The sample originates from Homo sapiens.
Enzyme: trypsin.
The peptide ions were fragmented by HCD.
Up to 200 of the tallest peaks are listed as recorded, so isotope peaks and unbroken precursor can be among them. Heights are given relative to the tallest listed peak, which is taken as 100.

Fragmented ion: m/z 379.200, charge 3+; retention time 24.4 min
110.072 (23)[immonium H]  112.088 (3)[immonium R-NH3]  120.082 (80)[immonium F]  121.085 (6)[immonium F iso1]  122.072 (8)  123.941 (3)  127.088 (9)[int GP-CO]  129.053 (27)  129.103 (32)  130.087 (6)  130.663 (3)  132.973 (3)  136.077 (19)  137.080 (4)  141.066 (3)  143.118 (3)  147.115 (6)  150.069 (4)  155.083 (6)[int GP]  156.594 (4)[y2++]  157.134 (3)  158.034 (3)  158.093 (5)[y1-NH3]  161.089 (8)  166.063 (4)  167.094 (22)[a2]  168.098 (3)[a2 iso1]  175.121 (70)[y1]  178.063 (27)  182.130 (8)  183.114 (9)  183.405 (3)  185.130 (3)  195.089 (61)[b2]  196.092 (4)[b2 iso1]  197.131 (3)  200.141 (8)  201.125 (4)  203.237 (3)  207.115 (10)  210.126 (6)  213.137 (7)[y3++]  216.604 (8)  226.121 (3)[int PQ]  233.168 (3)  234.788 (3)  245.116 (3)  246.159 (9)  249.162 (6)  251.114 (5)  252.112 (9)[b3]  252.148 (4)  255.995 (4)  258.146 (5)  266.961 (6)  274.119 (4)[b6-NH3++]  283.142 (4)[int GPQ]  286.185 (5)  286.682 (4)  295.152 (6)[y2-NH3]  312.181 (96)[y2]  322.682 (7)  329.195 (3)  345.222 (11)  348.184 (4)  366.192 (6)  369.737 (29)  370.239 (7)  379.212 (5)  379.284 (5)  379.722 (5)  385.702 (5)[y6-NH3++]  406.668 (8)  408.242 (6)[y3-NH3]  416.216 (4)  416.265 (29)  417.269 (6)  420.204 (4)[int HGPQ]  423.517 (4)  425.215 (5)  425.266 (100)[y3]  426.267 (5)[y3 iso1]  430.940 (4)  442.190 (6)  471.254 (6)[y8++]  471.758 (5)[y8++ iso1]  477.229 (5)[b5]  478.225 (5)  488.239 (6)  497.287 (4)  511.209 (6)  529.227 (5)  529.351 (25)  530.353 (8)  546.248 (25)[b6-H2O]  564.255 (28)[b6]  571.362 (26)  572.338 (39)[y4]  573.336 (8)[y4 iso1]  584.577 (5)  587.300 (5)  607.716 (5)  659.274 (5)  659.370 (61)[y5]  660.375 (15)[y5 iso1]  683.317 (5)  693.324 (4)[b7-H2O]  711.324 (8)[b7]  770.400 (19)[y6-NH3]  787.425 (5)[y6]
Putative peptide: GHGPQSFIHR
Probability: 99%
Molecular formula: C50H74N18O13; Calculated mass: 1134.5683 Da; Share of listed intensity explained: 59%; Protein match: Testis-specific Y-encoded-like protein 6 (TSPYL6, Q8N831); Position in protein: 333-342; Taxon: Homo sapiens; Stretches of unproven order: G1-H2